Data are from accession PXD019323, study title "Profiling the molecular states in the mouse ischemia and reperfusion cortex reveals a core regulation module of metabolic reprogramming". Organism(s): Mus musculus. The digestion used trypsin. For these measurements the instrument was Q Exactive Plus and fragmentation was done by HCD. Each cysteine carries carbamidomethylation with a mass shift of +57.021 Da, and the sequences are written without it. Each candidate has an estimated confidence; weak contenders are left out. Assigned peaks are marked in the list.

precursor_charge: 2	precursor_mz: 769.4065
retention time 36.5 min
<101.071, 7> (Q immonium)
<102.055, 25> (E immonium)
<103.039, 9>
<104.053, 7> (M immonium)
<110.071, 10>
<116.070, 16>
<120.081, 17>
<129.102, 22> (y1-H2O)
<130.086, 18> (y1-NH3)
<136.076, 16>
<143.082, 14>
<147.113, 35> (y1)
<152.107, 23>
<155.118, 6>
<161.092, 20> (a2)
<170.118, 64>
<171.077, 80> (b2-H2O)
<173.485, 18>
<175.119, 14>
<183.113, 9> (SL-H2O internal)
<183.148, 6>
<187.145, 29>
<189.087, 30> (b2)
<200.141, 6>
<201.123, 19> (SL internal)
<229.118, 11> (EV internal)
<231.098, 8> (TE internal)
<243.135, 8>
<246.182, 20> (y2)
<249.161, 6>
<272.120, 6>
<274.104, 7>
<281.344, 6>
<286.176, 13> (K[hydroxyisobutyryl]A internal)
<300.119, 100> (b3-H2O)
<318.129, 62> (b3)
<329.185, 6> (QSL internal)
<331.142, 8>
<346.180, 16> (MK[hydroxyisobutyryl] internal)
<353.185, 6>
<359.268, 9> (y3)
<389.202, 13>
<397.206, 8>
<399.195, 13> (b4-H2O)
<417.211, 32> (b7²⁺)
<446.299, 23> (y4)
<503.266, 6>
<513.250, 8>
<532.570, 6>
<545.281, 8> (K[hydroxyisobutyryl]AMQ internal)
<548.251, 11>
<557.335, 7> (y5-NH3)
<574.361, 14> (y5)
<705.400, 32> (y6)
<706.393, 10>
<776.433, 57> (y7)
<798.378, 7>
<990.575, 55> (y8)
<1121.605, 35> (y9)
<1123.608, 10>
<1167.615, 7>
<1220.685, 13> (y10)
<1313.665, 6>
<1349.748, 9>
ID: STEVMK[hydroxyisobutyryl]AMQSLVK - high
Modified residues: hydroxyisobutyrylation on K6
Elemental formula: C65H116N16O22S2